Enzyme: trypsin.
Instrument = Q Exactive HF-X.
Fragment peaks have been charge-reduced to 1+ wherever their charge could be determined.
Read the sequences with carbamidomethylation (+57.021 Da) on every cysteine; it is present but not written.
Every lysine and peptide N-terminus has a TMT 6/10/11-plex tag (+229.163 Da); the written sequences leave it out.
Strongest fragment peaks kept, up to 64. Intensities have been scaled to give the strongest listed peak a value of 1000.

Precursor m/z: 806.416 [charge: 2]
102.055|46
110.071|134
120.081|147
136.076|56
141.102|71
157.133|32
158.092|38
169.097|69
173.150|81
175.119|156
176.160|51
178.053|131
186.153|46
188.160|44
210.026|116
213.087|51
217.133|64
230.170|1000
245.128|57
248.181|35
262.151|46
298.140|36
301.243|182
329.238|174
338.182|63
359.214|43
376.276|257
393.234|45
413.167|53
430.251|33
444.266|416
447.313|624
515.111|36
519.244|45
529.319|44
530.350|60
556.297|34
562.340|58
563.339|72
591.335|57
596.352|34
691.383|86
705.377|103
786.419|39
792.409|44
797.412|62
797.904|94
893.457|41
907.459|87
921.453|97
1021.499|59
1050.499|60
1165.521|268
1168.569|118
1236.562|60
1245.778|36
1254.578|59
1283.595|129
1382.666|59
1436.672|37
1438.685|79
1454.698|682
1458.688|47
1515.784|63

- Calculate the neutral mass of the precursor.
  The calculation (m/z − 1.00728) × 2 returns 1610.817 Da.

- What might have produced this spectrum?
  VDFNSEEDAK (prob. 99%)

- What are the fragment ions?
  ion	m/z
y1 +K	376.28
y2 +A	447.31
y3 +D	562.34
y4 +E	691.38
y6 +SE	907.46
y7 +N	1021.50
y8 +F	1168.57
y9 +D	1283.60
b1 +V	329.24
b2 +D	444.27
b3 +F	591.34
b4 +N	705.38
b5 +S	792.41
b6 +E	921.45
b7 +E	1050.50
b8 +D	1165.52
b9 +A	1236.56
a1	301.24
a3	563.34
a6	893.46
p-H2O^2+	797.41
p-NH3^2+	797.90
immonium E	102.06
immonium F	120.08
whole tag	230.17

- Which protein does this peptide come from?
  Nucleolin (NCL, P19338), residues 615 to 624.

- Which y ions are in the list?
  y1, y2, y3, y4, y6, y7, y8 and y9.

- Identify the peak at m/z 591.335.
  m/z 591.335 is identified as b3, representing the first 3 residues (VDF), charge 1+.